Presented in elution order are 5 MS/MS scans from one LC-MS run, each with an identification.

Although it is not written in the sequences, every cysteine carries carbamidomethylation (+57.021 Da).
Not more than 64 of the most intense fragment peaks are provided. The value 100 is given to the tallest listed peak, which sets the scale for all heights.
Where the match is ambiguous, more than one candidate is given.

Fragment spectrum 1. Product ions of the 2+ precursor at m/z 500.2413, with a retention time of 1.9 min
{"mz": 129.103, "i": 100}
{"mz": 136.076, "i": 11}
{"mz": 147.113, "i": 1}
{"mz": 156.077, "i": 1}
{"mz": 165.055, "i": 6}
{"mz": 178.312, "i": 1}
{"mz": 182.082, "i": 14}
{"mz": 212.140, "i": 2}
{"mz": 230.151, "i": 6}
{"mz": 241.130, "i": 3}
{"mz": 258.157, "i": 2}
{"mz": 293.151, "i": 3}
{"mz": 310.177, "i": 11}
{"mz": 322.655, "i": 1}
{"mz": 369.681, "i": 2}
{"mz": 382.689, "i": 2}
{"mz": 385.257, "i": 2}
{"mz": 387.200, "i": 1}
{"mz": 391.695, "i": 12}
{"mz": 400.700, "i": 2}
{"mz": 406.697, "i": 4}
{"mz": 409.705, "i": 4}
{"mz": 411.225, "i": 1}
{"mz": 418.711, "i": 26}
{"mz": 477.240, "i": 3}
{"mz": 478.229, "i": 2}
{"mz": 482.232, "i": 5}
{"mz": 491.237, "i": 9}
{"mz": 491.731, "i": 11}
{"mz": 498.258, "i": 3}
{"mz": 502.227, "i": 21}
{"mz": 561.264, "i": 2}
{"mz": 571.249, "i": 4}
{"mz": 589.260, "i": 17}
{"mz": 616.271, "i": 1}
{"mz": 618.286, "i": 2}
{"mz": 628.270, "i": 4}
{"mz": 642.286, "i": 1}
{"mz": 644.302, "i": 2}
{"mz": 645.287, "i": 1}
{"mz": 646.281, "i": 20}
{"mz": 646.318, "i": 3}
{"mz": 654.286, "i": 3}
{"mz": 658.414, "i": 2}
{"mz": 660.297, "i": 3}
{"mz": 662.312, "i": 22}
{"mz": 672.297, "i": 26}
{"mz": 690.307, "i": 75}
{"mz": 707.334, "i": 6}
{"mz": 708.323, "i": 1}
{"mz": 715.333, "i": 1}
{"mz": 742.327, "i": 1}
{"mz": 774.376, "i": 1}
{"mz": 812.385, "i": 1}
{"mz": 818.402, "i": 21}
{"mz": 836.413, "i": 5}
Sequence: TREDSTKY
Match confidence: confident, 99%
Could also be: none found
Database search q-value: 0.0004
Peptide ends: one end was not made by the enzyme
Assigned peaks:
136.076: Y immonium
182.082: y1
212.140: TK-H2O internal
230.151: TK internal
241.130: b2-NH3
258.157: b2
293.151: y2-NH3
310.177: y2
387.200: b3
400.700: b7-H2O^2+
409.705: b7^2+
411.225: y3
491.237: precursor-H2O^2+
491.731: precursor-NH3^2+
498.258: y4
502.227: b4
561.264: a5
571.249: b5-H2O
589.260: b5
662.312: a6
672.297: b6-H2O
690.307: b6
742.327: y6
818.402: b7

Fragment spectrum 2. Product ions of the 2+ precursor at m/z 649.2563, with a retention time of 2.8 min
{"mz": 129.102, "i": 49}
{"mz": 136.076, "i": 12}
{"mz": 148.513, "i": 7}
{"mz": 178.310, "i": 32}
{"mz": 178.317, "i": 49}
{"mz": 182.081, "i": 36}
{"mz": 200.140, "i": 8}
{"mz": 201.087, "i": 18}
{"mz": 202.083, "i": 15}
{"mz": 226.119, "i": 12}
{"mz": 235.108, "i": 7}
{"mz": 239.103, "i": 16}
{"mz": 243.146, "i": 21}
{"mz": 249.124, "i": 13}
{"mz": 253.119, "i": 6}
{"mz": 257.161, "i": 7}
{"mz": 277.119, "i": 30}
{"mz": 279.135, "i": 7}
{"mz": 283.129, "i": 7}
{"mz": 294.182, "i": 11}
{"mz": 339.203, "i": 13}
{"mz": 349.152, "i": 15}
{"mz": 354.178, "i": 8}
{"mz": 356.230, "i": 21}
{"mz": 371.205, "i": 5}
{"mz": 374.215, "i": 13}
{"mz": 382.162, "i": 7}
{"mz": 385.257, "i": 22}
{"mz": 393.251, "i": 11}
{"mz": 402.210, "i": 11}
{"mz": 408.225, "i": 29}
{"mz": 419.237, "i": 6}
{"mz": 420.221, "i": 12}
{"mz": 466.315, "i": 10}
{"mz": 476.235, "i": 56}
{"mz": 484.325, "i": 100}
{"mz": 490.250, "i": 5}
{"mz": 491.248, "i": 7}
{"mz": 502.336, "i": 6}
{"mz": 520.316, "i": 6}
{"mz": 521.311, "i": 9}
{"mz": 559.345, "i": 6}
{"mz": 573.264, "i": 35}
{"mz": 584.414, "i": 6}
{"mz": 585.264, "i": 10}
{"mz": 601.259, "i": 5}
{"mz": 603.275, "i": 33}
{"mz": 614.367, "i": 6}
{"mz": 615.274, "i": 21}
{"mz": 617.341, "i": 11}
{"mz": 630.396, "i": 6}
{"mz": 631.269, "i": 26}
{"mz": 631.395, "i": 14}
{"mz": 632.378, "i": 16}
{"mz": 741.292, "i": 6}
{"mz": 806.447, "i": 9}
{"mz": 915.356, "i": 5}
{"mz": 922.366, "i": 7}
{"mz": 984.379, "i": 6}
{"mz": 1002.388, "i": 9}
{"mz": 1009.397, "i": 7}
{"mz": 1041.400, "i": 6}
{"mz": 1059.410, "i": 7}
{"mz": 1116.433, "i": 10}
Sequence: GGSSSGGHGGSSSGGY
Match confidence: fairly confident, 90%
Could also be: none found
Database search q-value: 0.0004
Peptide ends: one end was not made by the enzyme
Assigned peaks:
136.076: Y immonium
182.081: y1
202.083: b3
239.103: y2
741.292: b10
915.356: b12
922.366: y11
984.379: b13-H2O
1002.388: b13
1009.397: y12
1041.400: b14-H2O
1059.410: b14
1116.433: b15

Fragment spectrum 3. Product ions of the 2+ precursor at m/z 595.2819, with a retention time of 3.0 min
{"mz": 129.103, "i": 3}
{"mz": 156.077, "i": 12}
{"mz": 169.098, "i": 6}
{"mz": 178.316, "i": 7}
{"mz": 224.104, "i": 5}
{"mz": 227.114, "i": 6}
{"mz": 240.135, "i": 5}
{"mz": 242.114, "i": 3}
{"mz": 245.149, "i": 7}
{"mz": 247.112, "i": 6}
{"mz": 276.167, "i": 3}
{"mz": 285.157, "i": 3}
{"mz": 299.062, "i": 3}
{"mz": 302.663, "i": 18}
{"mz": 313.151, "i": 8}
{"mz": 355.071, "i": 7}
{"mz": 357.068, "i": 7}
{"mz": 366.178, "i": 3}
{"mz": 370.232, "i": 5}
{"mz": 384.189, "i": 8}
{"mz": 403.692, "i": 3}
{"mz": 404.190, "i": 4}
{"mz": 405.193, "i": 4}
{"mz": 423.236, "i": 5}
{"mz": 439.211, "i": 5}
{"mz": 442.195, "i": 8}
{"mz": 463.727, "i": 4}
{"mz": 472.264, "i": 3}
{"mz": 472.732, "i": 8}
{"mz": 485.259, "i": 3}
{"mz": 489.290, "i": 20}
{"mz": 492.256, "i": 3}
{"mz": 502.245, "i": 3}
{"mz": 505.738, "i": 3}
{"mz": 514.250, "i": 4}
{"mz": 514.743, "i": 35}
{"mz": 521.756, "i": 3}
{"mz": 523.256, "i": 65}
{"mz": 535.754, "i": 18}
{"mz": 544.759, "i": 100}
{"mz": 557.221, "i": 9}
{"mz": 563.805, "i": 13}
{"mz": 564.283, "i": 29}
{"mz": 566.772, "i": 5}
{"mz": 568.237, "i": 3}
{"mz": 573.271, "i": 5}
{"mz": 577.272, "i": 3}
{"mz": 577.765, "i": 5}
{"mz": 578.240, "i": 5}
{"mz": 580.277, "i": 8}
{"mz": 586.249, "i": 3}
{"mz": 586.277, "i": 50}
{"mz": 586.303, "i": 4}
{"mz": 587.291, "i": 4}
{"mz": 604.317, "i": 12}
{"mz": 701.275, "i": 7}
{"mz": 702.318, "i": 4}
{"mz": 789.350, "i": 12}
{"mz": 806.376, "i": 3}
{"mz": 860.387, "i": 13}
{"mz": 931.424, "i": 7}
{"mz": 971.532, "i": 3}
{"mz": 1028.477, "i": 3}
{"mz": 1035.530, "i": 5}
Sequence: GSPAASDDGRRT
Match confidence: confident, 99%
Could also be: none found
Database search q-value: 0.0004
Peptide ends: one end was not made by the enzyme
Assigned peaks:
169.098: PA internal
224.104: b3-H2O
240.135: PAA internal
242.114: b3
276.167: y2
285.157: a4
313.151: b4
366.178: b5-H2O
370.232: GRR internal
384.189: b5
403.692: y7^2+
439.211: y8^2+
442.195: PAASD internal
472.264: y4-NH3
485.259: DGRR internal
489.290: y4
514.250: y10-H2O^2+
514.743: y10-NH3^2+
523.256: y10^2+
535.754: b11^2+
557.221: PAASDD internal
566.772: y11^2+
568.237: b7-H2O
586.249: b7
586.277: precursor-H2O^2+
586.303: y5-H2O
587.291: y5-NH3
604.317: y5
701.275: b8
702.318: y6-NH3
789.350: y7-NH3
806.376: y7
860.387: y8-NH3
931.424: y9-NH3
1028.477: y10-NH3

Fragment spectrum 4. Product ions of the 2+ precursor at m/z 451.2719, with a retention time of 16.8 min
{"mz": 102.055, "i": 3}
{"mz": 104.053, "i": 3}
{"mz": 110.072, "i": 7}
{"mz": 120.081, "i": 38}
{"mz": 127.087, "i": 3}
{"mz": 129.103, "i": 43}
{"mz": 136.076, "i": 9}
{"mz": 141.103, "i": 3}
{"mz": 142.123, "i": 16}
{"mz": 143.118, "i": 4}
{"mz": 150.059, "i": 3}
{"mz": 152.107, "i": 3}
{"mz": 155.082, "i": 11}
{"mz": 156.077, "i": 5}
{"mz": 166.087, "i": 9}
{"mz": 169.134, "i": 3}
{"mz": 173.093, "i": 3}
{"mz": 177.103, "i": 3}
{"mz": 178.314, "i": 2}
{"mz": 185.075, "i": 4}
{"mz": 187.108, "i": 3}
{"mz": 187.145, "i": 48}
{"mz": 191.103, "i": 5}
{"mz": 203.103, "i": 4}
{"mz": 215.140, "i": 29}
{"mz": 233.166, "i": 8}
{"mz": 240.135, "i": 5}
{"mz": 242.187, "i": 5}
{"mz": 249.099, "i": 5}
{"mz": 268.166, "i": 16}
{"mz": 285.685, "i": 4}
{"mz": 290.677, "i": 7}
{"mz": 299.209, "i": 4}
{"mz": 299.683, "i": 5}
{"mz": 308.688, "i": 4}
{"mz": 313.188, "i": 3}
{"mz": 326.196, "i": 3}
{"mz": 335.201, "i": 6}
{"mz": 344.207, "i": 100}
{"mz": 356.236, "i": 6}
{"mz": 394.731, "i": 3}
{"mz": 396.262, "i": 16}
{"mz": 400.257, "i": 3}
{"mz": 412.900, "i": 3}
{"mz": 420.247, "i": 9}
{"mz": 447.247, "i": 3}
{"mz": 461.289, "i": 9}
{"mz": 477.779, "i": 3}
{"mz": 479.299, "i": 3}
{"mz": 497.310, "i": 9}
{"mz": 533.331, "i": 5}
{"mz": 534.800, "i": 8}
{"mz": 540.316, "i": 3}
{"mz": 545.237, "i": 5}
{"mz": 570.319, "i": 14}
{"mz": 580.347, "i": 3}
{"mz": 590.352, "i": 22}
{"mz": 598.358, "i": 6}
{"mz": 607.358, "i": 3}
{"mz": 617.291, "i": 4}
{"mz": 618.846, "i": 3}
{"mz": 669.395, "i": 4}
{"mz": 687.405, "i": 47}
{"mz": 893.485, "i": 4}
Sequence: ITPGLKTTA
Match confidence: confident, 99%
Could also be: none found
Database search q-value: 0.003
Peptide ends: one end was not made by the enzyme
Assigned peaks:
127.087: PG-CO internal
155.082: PG internal
173.093: y2-H2O
187.145: a2
191.103: y2
203.103: TT internal
215.140: b2
242.187: LK internal
268.166: PGL internal
299.209: GLK internal
335.201: y7-H2O^2+
344.207: y7^2+
394.731: y8^2+
396.262: PGLK internal
400.257: GLKT internal
420.247: y4
497.310: PGLKT internal
533.331: y5
590.352: y6
598.358: PGLKTT internal
669.395: y7-H2O
687.405: y7

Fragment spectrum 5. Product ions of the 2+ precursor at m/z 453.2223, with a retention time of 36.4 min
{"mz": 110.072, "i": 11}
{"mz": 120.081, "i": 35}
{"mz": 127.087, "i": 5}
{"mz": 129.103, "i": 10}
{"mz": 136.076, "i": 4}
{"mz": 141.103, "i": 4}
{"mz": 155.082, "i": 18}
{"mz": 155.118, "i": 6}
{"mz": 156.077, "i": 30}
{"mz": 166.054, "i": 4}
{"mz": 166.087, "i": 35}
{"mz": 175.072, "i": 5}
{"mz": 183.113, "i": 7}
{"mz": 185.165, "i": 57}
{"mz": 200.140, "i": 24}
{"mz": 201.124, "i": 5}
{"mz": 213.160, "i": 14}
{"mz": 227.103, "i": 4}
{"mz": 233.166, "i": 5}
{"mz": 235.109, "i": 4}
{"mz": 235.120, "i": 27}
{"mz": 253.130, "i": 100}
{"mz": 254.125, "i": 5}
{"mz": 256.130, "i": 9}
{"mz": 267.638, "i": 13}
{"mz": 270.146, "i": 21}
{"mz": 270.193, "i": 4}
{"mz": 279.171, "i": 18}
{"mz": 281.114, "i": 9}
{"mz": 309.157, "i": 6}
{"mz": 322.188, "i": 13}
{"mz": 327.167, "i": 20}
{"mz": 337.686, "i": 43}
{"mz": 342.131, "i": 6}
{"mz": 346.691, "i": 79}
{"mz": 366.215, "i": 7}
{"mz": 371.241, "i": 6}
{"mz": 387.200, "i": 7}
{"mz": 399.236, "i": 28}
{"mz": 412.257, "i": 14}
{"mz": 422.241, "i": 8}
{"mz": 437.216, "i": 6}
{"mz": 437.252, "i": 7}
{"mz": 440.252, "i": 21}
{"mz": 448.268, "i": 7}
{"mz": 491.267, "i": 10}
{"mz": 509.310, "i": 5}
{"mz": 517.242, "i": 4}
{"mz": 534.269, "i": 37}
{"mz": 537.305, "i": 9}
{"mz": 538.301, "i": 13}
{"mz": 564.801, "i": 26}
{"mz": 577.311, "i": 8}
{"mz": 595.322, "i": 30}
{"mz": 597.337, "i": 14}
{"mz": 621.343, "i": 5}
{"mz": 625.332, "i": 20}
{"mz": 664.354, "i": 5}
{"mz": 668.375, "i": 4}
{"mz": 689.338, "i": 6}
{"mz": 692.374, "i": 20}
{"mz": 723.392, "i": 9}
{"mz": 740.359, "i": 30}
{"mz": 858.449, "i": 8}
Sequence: RLEPEDF
Match confidence: fairly confident, 90%
Could also be: none found
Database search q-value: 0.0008
Peptide ends: one end was not made by the enzyme
Assigned peaks:
120.081: F immonium
166.087: y1
270.193: b2
281.114: y2
371.241: a3
399.236: b3
597.337: a5
625.332: b5
740.359: b6

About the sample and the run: Taxon: Homo sapiens. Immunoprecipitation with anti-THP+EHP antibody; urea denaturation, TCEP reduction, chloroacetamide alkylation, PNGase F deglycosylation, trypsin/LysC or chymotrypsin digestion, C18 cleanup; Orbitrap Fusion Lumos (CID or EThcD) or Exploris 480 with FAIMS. Recorded for this sample: method: Orbitrap Fusion Lumos, chymotrypsin digest, EThcD. Enzyme used for proteolysis: chymotrypsin. The fragments were produced by HCD.